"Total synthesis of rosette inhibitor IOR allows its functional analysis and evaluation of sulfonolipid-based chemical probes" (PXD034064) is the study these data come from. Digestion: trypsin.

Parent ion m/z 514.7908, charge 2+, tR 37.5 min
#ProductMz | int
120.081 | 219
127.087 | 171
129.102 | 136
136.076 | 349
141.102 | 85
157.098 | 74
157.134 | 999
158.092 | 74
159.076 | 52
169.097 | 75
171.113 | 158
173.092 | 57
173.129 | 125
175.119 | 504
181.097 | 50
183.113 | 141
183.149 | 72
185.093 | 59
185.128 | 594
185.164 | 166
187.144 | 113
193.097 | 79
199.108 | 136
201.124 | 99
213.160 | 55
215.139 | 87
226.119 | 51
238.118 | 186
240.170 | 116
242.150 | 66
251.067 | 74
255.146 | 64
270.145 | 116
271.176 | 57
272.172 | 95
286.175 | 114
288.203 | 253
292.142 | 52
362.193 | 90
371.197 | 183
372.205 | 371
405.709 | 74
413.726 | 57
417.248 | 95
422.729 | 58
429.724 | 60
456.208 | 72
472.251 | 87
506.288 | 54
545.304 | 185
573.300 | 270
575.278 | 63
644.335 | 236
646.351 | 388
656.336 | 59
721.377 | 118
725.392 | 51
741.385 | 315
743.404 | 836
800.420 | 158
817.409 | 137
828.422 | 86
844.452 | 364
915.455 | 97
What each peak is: {"175.12": "y1 +R", "288.20": "y2 +L", "417.25": "y3 +E", "545.30": "y4 +Q", "646.35": "y5 +T", "743.40": "y6 +P", "372.21": "y6++", "844.45": "y7 +T", "422.73": "y7++", "185.13": "b2 +AI", "286.18": "b3 +T", "158.09": "y1-NH3", "271.18": "y2-NH3", "725.39": "y6-H2O", "413.73": "y7-H2O++", "157.13": "a2", "171.11": "int(TP-CO)", "181.10": "int(TP-H2O)", "187.14": "int(IT-CO)", "199.11": "int(TP)", "215.14": "int(IT)", "456.21": "int(PTQE)"}
Best hit: AITPTQELR (99%)
Modifications: none | Chemical formula: C44H77N13O15 | Calculated mass: 1027.5662 Da | Share of listed intensity explained: 53% | Cleavages seen: 7 of 8 | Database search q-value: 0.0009 | From protein: Deoxyribodipyrimidine photo-lyase (PTSG_04371, F2U8C8) | Location: 17-25 | Precursor neutral mass: 1027.567 Da | Order not shown by the fragments: A1-I2